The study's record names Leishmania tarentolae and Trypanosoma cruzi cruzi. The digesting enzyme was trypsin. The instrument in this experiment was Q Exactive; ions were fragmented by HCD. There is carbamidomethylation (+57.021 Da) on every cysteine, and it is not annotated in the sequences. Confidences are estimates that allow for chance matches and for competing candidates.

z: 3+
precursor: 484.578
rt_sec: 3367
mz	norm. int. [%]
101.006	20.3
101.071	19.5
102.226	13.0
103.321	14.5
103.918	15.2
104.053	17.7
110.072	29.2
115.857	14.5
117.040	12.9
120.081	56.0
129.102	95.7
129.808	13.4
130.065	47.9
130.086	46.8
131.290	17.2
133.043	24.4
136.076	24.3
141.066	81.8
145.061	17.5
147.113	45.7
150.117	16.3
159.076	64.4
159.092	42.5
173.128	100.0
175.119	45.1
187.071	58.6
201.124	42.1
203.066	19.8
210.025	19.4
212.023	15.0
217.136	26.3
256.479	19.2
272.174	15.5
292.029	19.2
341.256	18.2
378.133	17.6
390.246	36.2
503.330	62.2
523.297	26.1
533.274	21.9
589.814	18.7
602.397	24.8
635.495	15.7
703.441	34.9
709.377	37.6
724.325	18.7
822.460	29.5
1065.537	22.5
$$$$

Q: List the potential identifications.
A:
- ADSLSDCTVISRK (0.99)

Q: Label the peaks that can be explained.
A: 129.102 -> y1-H2O, 130.086 -> y1-NH3, 133.043 -> imm. C(cam), 147.113 -> y1, 159.076 -> a2, 187.071 -> b2, 390.246 -> y3, 503.330 -> y4, 533.274 -> y9^2, 589.814 -> y10^2, 602.397 -> y5, 703.441 -> y6, 1065.537 -> y9

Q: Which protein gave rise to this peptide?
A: G domain-containing protein (LtaPh_3551800, A0A640KTU8, Leishmania tarentolae), residues 428 to 440.

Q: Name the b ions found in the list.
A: b2.